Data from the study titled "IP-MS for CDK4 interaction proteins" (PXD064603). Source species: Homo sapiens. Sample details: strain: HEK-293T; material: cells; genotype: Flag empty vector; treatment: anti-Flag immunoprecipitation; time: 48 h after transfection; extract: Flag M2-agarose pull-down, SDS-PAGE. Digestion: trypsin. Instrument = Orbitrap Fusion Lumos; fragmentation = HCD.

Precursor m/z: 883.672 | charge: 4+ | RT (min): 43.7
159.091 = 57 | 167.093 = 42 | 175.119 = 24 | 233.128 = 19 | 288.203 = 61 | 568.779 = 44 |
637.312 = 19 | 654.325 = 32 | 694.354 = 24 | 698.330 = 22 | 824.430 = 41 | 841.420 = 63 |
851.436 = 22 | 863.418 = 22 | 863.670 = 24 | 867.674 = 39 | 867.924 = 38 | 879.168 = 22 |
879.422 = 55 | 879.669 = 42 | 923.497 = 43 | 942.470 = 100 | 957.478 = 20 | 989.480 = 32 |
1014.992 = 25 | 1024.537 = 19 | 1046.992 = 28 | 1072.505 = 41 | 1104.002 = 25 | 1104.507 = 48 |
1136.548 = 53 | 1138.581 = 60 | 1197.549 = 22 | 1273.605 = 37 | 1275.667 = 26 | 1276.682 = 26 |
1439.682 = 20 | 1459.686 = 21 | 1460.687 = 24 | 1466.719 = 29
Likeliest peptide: YPIEHGIITNWDDM[+15.9949]EK[+58.0055]IWHHTFYNELR (very weak)
Observed mass: 3530.659 Da
Explained peaks:
159.091 W immonium
175.119 y(1)
233.128 a(2)
288.203 y(2)
654.325 b(11)-NH3++
694.354 y(5)
698.330 y(15)+++
841.420 y(6)
851.436 y(12)++
867.674 precursor-CH4SO++++
867.924 precursor-CH4SO++++ isotope
879.168 precursor-H2O++++
879.422 precursor-NH3++++
879.669 precursor-NH3++++ isotope
923.497 b(8)
942.470 y(7)
989.480 y(14)++
1024.537 b(9)
1046.992 y(15)++
1104.507 y(16)++
1138.581 b(10)
1197.549 y(17)++
1439.682 b(12)